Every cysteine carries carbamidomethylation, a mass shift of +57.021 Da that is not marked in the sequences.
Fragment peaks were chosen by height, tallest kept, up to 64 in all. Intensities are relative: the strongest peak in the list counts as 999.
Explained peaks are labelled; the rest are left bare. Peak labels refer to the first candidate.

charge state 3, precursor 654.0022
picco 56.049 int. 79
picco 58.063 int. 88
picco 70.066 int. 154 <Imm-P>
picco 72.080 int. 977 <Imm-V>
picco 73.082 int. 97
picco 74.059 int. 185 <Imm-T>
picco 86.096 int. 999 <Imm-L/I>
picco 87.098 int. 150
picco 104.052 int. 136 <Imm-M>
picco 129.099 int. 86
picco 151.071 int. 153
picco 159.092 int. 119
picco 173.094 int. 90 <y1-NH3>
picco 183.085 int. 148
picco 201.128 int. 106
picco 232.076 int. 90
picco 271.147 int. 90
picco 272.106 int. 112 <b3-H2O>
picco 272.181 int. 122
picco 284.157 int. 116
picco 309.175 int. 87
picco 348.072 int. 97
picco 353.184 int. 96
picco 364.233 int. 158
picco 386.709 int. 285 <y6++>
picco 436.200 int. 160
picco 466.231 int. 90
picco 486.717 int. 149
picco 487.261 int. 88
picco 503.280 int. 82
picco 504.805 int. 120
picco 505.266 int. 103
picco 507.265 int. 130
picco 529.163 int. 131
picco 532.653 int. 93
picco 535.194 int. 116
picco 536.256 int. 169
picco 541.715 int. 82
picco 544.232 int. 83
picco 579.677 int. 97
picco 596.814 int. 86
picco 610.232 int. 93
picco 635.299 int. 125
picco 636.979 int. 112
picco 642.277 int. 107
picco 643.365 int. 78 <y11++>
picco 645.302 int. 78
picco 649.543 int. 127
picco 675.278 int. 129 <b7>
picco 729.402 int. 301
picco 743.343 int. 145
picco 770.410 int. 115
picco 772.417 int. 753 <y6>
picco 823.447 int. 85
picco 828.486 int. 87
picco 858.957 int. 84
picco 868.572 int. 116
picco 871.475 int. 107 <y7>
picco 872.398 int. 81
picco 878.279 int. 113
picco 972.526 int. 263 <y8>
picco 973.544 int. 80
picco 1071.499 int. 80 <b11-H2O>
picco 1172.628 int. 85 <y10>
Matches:
* ASMDNGVLTVTVPKEEVK(carb) 25%
* ASMDNGVLTVTVPK(carb)EEVK 10%
The fragments leave the site open.

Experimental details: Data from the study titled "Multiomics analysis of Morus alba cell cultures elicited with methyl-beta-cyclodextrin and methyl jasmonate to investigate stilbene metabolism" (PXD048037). Sample from Morus alba. Experimental condition: material: suspension culture cells; extract: total protein, phenol extraction, tryptic digest. Proteolysis was carried out with trypsin. Recorded with CID fragmentation (instrument: 6550 iFunnel Q-TOF LC/MS).